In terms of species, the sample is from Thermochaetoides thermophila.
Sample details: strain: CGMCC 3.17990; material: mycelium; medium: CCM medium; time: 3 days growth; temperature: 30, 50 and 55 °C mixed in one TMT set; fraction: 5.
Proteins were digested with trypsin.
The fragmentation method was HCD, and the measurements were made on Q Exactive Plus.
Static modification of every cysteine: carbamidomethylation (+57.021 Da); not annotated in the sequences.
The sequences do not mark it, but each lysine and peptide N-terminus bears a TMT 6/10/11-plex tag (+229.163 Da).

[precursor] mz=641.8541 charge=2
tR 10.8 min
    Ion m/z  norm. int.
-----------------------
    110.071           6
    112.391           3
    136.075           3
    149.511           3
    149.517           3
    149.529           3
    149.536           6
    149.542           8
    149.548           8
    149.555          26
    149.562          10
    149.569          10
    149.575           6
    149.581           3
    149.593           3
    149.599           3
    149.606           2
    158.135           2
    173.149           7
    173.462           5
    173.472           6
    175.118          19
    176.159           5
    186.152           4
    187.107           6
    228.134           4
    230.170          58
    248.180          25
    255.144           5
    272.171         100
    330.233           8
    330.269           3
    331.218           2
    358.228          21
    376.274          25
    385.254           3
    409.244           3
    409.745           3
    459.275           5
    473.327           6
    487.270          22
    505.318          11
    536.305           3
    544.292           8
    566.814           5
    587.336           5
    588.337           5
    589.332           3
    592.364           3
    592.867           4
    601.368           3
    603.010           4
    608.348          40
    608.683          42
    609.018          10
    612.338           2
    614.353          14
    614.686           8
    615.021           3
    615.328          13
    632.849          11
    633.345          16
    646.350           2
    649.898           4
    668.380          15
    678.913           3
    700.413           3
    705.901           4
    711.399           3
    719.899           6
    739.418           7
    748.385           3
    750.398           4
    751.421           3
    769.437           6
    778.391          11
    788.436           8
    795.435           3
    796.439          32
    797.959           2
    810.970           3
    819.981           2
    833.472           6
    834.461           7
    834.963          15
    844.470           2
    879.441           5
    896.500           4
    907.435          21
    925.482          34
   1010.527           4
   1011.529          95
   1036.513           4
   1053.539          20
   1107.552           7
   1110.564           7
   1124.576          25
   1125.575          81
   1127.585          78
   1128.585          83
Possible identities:
1. QEGAYEK, probability 99%
Formula: C51[13C]8H93N11[15N]2O18
Precursor error: -2.7 ppm
Matched intensity: 26%
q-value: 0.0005
Protein: Ubiquitin carboxyl-terminal hydrolase (CTHT_0067960, G0SGY0)
Position in protein: 295-301
Protein's organism: Chaetomium thermophilum
Measured neutral mass: 1281.694 Da
Assigned peaks:
mz,ion
136.075,Imm-Y
230.170,tag ion
330.233,a1+
358.228,b1+
376.274,y1+
459.275,a2+
487.270,b2+
505.318,y2+
544.292,b3+
587.336,a4+
615.328,b4+
632.849,prec-H2O++
633.345,prec-NH3++
668.380,y3+
739.418,y4+
750.398,a5+
778.391,b5+
796.439,y5+
879.441,a6+
907.435,b6+
925.482,y6+